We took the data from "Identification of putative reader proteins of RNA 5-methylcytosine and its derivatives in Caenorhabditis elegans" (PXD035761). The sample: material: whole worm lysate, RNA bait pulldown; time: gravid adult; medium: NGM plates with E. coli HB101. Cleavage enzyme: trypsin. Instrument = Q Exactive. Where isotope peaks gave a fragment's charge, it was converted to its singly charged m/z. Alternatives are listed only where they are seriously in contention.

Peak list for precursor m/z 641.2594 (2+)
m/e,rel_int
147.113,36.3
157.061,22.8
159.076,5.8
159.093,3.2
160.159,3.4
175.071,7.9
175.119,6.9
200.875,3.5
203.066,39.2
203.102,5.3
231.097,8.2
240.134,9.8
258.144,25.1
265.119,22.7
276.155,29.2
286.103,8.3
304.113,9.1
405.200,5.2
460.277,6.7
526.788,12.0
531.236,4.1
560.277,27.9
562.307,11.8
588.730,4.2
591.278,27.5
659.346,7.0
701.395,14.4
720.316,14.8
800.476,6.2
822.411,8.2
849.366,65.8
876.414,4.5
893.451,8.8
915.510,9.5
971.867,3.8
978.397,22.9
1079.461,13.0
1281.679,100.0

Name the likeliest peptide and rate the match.
  SDTEEEWEEK - 99%

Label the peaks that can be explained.
147.113,y1 +K
276.155,y2 +E
405.200,y3 +E
591.278,y4 +W
720.316,y5 +E
849.366,y6 +E
978.397,y7 +E
1079.461,y8 +T
203.066,b2 +SD
304.113,b3 +T
258.144,y2-H2O
588.730,y9-H2O^2+
286.103,b3-H2O
175.071,a2
203.102,int(TE-CO)
231.097,int(TE)
159.093,imm(W)

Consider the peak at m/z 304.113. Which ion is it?
The identity of the m/z 304.113 peak is b3: the first 3 residues (SDT), charge 1+.

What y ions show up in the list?
y1, y2, y3, y4, y5, y6, y7 and y8.

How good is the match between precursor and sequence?
The calculated m/z is 641.2595, so the error is -0.2 ppm.

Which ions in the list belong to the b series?
b2 and b3.